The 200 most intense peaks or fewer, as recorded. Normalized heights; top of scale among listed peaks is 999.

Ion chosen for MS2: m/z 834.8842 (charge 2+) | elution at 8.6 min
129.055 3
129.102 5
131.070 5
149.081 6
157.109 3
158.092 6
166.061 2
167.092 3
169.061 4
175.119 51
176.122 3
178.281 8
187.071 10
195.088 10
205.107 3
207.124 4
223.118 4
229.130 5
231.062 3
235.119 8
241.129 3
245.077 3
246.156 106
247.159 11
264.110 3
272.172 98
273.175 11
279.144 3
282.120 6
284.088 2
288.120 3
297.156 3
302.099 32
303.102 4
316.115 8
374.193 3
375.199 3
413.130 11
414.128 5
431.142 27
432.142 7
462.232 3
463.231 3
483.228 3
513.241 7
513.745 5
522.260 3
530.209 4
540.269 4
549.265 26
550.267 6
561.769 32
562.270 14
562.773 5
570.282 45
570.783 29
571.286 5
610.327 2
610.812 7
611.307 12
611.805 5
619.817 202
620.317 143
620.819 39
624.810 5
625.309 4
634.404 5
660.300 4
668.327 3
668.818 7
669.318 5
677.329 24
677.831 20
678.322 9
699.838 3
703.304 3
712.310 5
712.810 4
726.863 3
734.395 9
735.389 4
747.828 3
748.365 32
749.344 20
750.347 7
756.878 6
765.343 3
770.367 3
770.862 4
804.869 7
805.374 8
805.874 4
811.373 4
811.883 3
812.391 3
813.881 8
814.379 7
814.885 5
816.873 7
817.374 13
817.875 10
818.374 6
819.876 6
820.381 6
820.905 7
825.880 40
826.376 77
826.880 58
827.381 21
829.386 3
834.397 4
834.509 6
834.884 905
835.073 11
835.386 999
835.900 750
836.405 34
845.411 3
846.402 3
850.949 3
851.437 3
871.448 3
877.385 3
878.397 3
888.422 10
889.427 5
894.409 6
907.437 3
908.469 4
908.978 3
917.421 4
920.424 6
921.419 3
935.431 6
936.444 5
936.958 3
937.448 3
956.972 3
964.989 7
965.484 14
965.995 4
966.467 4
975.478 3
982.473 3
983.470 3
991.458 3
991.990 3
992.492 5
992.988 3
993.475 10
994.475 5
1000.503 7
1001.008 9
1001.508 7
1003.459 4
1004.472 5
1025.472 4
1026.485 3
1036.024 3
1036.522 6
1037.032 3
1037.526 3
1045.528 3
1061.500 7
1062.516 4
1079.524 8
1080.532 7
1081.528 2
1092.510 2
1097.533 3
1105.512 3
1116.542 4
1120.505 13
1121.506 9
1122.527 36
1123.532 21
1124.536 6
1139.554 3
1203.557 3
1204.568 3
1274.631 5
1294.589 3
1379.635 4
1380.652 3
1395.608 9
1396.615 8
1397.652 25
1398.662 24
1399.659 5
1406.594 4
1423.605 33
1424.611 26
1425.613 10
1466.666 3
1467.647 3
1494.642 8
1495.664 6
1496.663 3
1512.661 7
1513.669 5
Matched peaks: {"175.12": "y1", "246.16": "y2", "462.23": "y4", "549.27": "y5", "749.34": "y7", "1139.55": "y10", "570.28": "y10++", "619.82": "y11++", "677.33": "y12++", "770.37": "y14++", "187.07": "b2", "316.12": "b3", "431.14": "b4", "530.21": "b5", "920.42": "b8", "991.46": "b9", "1120.51": "b10", "1423.61": "b13", "712.31": "b13++", "1494.64": "b14", "747.83": "b14++", "157.11": "y1-H2O", "158.09": "y1-NH3", "229.13": "y2-NH3", "660.30": "y6-H2O", "888.42": "y8-NH3", "1025.47": "y9-NH3", "513.24": "y9-NH3++", "1122.53": "y10-NH3", "561.77": "y10-NH3++", "610.81": "y11-H2O++", "611.31": "y11-NH3++", "668.33": "y12-H2O++", "668.82": "y12-NH3++", "169.06": "b2-H2O", "413.13": "b4-H2O", "1406.59": "b13-NH3", "703.30": "b13-H2O++", "288.12": "a3", "1092.51": "a10", "1395.61": "a13", "825.88": "parent-H2O++", "826.38": "parent-NH3++", "834.88": "parent++", "207.12": "internal PH-CO", "235.12": "internal PH", "245.08": "internal ED", "284.09": "internal GED-H2O", "302.10": "internal GED", "176.12": "y1 isotope", "247.16": "y2 isotope", "303.10": "internal GED isotope", "432.14": "b4 isotope", "513.75": "y9-NH3++ isotope", "550.27": "y5 isotope", "562.27": "y10-NH3++ isotope", "562.77": "y10-NH3++ 2nd isotope", "570.78": "y10++ isotope", "571.29": "y10++ 2nd isotope", "611.81": "y11-NH3++ isotope", "620.32": "y11++ isotope", "620.82": "y11++ 2nd isotope", "669.32": "y12-NH3++ isotope", "677.83": "y12++ isotope", "712.81": "b13++ isotope", "750.35": "y7 isotope", "770.86": "y14++ isotope", "826.88": "parent-NH3++ isotope", "827.38": "parent-NH3++ 2nd isotope", "835.39": "parent++ isotope", "889.43": "y8-NH3 isotope", "1121.51": "b10 isotope", "1123.53": "y10-NH3 isotope", "1124.54": "y10-NH3 2nd isotope", "1396.62": "a13 isotope", "1424.61": "b13 isotope", "1425.61": "b13 2nd isotope"}
Potential peptides:
1. [Acetyl]-SGEDVPHRAESSEAR (confidence 0.99)
Modified residues: acetylation on the N-terminus | Chemical formula: C66H105N23O28 | Calculated monoisotopic mass: 1667.7499 Da | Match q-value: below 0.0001 | Order not shown by the fragments: P6-R8, S12-E13

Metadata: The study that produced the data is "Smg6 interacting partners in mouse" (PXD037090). The sample was sourced from Mus musculus. Sample conditions: material: chromatoid body from testis; genotype: Smg6 germ-cell conditional knockout (Ngn3-Cre); extract: DDX4 immunoprecipitation (chromatoid body isolation). enzyme=trypsin. Acquisition: HCD on LTQ Orbitrap Elite.